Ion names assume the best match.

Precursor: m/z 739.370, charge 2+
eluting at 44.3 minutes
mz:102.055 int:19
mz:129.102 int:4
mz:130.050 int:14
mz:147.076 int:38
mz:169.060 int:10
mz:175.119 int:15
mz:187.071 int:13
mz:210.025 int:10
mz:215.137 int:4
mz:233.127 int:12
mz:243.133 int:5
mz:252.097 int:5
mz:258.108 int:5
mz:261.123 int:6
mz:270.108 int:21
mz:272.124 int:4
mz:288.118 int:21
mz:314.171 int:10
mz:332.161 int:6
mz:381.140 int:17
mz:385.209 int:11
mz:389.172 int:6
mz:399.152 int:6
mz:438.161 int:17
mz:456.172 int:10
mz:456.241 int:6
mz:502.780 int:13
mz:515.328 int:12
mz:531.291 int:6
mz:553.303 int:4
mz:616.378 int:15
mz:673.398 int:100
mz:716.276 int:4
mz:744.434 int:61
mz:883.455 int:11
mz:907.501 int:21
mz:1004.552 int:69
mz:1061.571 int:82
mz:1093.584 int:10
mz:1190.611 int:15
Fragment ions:
* 175.119 = y1
* 515.328 = y5
* 616.378 = y6
* 673.398 = y7
* 744.434 = y8
* 907.501 = y9
* 1004.552 = y10
* 502.780 = y10++
* 1061.571 = y11
* 531.291 = y11++
* 1190.611 = y12
* 187.071 = b2
* 288.118 = b3
* 169.060 = b2-H2O
* 270.108 = b3-H2O
* 399.152 = b4-H2O
* 456.172 = b5-H2O
* 102.055 = a1
* 233.127 = internal PY-CO
* 261.123 = internal PY
* 332.161 = internal PYA
What it could be:
  EGTEGPYAGTGGLIR (confidence 0.99)
Theoretical neutral mass: 1476.7209 Da; Matched intensity: 74%; Backbone bonds with an ion: 10 of 14; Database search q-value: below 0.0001; Taxon: Amycolatopsis mediterranei; Precursor neutral mass: 1476.725 Da; Order not fixed by the main ion series: E1-G2, G11-I14

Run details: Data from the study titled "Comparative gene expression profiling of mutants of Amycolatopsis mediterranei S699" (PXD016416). The sample analysed here came from Amycolatopsis mediterranei S699. The protein sample was treated with trypsin for digestion. These spectra were measured on Q Exactive.